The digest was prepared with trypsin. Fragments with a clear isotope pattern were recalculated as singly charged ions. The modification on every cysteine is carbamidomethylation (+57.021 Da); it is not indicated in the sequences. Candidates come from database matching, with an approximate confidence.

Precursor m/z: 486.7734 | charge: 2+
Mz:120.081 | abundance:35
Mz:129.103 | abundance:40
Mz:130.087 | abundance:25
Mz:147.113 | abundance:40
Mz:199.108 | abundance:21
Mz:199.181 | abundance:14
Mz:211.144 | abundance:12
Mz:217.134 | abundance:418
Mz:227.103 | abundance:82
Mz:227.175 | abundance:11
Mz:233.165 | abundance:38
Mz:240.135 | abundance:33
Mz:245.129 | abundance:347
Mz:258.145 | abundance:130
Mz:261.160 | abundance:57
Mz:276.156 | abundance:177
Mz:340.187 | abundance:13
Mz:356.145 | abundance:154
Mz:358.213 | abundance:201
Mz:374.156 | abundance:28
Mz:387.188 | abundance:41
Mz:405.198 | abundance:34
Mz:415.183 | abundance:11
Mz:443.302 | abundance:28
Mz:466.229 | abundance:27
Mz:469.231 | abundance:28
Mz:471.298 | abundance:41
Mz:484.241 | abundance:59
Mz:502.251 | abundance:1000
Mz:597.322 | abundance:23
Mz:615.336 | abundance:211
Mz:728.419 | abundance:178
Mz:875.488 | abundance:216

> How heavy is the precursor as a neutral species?
971.532 Da, which is the difference m/z − 1.00728 multiplied by 2.

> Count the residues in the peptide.
It has 8 residues.

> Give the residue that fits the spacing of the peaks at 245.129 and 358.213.
Gap of 113.084 observed, consistent with residue mass 113.084 for leucine or isoleucine (L/I).

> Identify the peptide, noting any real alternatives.
PFIIPEEK (high, 99%)

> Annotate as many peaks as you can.
  502.251 y4
  217.134 a2
  245.129 b2
  875.488 y7
  615.336 y5
  358.213 b3
  728.419 y6
  276.156 y2
  356.145 int(PEE)
  258.145 y2-H2O
  227.103 int(PE)
  484.241 y4-H2O
  261.160 int(FI)
  471.298 b4
  387.188 y3-H2O
  147.113 y1
  129.103 y1-H2O
  233.165 int(FI-CO)
  120.081 imm F
  405.198 y3
  469.231 int(IPEE)
  443.302 a4
  130.087 y1-NH3
  597.322 y5-H2O
  199.108 int(PE-CO)
  199.181 int(II-CO)
  340.187 int(IPE)
  211.144 int(IP)
  227.175 int(II)

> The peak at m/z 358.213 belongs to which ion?
m/z 358.213, ion b3, the first 3 residues (PFI), charge 1+.